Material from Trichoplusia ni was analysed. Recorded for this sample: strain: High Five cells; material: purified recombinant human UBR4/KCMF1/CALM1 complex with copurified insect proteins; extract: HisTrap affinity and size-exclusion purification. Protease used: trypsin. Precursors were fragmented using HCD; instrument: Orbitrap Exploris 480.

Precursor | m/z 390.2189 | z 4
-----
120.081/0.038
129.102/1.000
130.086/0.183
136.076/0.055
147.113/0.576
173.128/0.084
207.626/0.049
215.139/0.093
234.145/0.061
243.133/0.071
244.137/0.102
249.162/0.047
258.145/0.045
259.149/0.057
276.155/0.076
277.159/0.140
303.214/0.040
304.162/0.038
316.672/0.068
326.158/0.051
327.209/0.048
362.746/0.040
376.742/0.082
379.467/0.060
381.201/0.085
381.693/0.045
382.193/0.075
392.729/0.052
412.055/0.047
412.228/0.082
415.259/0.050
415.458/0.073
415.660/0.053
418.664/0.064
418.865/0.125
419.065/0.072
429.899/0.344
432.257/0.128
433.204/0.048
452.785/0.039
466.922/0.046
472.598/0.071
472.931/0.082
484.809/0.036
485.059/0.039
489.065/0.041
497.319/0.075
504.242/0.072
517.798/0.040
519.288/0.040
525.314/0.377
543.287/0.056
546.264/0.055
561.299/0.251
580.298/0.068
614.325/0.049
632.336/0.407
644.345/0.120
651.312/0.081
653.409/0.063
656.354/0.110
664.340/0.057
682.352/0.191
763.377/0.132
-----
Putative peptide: (carb)-VKPRSALMAEERK
Estimated confidence: 0.75
Also possible: VK(carb)PRSALMAEERK (0.05)
Protein match: Zinc finger protein 608-like isoform X1 (LOC113505134, A0A7E5WT87)
Location: 575-587
Protein's organism: Trichoplusia ni
Peak labels (top candidate): 129.102 -> y1-H2O | 130.086 -> y1-NH3 | 147.113 -> y1 | 207.626 -> y3-H2O(2+) | 303.214 -> y2 | 316.672 -> y5(2+) | 382.193 -> y6(2+) | 412.228 -> PRSA internal | 429.899 -> y11(3+) | 432.257 -> y3 | 472.598 -> y12(3+) | 472.931 -> y12(3+) iso1 | 525.314 -> PRSAL internal | 543.287 -> y4-H2O | 561.299 -> y4 | 614.325 -> y5-H2O | 632.336 -> y5 | 644.345 -> y11(2+) | 656.354 -> PRSALM internal | 763.377 -> y6